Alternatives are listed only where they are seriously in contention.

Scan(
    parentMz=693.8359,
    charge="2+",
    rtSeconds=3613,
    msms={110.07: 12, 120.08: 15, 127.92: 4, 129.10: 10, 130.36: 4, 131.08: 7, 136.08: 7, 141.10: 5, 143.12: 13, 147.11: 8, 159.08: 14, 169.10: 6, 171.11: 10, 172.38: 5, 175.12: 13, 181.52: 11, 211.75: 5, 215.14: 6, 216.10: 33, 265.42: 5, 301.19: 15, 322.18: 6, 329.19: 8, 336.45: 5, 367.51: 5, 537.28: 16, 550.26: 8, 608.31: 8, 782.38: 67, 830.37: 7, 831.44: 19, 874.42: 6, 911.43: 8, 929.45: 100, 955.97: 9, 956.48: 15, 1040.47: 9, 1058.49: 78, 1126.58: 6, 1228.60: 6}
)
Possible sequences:
* SAGLEFSSASQFR | 99%
Formula: C60H91N17O21 | Theoretical neutral mass: 1385.6575 Da | Matched intensity: 72% | Bond coverage: 9 of 12 | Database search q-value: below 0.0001 | Protein: ubiquitinyl hydrolase 1 (TGME49_315860, S8ETM4) | Location: 2956-2968 | Taxon: Toxoplasma gondii | Measured neutral mass: 1385.657 Da | Order taken from the database: S1-A2, S10-Q11
Ions assigned: 175.12 is y1; 322.18 is y2; 537.28 is y4; 608.31 is y5; 782.38 is y7; 929.45 is y8; 1058.49 is y9; 1228.60 is y11; 159.08 is b2; 216.10 is b3; 329.19 is b4; 911.43 is y8-H2O; 1040.47 is y9-H2O; 131.08 is a2; 301.19 is a4; 143.12 is internal GL-CO; 171.11 is internal GL; 120.08 is imm. F

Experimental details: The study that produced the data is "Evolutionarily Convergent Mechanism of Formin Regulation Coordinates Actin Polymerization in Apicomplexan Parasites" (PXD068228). Source organism: Toxoplasma gondii ME49. Recorded for this sample: strain: ME49; extract: in-gel tryptic digest. Digestion was done with trypsin. Spectra from Orbitrap Eclipse.